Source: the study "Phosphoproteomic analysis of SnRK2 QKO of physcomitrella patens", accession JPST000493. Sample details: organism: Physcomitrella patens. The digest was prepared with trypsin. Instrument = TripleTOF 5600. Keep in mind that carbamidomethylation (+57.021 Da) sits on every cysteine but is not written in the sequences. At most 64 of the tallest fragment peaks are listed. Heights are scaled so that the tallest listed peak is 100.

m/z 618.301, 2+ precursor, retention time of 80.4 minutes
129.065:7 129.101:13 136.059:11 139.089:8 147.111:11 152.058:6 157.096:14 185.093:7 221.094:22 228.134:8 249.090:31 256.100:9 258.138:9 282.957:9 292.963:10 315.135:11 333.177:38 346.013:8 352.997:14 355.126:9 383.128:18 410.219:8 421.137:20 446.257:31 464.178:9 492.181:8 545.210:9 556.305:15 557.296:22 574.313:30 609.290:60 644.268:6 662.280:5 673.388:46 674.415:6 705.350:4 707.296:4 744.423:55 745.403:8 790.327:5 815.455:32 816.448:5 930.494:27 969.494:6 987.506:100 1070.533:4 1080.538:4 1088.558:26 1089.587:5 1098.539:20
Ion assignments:
ion	m/z
y1-18	129.101
y1	147.111
b2-64	185.093
a2	221.094
VQ internal	228.134
b2	249.090
y3	333.177
b4	421.137
y4	446.257
a5	464.178
b5	492.181
b6-18	545.210
y5-18	556.305
y5-17	557.296
y5	574.313
parent-18^2	609.290
b7-18	644.268
b7	662.280
y6	673.388
y7	744.423
b8	790.327
y8	815.455
y9	930.494
y10-18	969.494
y10	987.506
y11-18	1070.533
y11	1088.558
Hits: {"M[Oxidation]TGDAAVQLGEK": "firm, 99%"}
Elemental formula: C50H86N14O20S
Calculated mass: 1234.5864 Da
Explained intensity: 76%
Precursor neutral mass: 1234.587 Da
Specificity: one end was not made by the enzyme
Order not shown by the fragments: G10-E11